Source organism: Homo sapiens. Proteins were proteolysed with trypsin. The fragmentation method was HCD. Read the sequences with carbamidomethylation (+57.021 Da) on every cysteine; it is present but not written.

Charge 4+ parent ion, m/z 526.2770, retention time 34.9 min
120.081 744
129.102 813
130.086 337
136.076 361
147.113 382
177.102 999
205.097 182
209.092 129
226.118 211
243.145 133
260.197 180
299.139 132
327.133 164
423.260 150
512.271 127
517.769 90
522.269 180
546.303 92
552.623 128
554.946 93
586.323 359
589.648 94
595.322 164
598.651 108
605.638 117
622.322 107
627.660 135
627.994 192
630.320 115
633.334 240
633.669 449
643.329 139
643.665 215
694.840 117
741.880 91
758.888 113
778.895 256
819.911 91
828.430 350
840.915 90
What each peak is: {"147.113": "y1", "260.197": "y2", "423.260": "y3", "586.323": "y4", "778.895": "y11++", "828.430": "y12++", "552.623": "y12+++", "595.322": "y13+++", "633.334": "y14+++", "205.097": "b2", "546.303": "b5", "630.320": "b10++", "694.840": "b11++", "758.888": "b12++", "129.102": "y1-H2O", "130.086": "y1-NH3", "819.911": "y12-NH3++", "177.102": "a2", "243.145": "internal NK", "299.139": "internal YY-CO", "327.133": "internal YY", "120.081": "F immonium", "136.076": "Y immonium", "633.669": "y14+++ 13C"}
First choice: GFNKVWREQNEKYYLK
ID confidence: 0.99
Lower-ranked matches: none found
Calculated mass: 2101.0745 Da
Error: +2.1 ppm
Protein match: Paired amphipathic helix protein Sin3a (SIN3A, Q96ST3)
Species: Homo sapiens
Precursor neutral mass: 2101.079 Da
Stretches of unproven order: G1-F2, W6-N10